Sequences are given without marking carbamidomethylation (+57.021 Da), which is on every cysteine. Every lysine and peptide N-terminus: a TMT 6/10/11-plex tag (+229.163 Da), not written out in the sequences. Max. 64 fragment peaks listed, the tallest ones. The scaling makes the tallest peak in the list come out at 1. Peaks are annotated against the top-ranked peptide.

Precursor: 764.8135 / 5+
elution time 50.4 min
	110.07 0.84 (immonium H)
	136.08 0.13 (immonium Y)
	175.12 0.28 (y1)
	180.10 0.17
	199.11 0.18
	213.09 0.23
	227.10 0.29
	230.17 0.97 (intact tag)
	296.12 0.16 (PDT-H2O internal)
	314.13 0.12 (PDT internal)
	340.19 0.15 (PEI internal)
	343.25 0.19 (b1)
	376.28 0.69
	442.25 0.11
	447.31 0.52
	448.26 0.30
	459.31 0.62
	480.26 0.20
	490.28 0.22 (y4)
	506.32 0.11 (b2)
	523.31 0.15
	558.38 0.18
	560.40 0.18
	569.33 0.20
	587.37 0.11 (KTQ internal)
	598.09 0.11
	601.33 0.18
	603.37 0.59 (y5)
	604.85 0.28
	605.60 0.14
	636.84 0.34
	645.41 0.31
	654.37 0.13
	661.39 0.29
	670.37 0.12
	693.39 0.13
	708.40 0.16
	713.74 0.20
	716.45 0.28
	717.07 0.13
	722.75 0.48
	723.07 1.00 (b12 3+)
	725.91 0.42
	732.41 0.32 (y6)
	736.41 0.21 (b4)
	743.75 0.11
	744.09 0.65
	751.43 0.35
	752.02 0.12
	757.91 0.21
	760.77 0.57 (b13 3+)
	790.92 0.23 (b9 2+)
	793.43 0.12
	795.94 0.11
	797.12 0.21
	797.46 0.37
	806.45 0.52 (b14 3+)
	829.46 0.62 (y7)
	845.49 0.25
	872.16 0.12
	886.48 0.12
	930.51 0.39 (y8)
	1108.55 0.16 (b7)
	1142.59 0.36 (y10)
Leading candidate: LYTEAWDKDKTQIHIM(+15.99)PDTPEIMLAR as its M+1 isotope (0.50); else LYTEAWDKDKTQ(+0.98)IHIM(+15.99)PDTPEIMLAR (0.35)
Protein: Nebulin (Neb, A0A571BF58)

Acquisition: Species: Mus musculus. The proteins had been digested by trypsin. The instrument in this experiment was Q Exactive; ions were fragmented by HCD.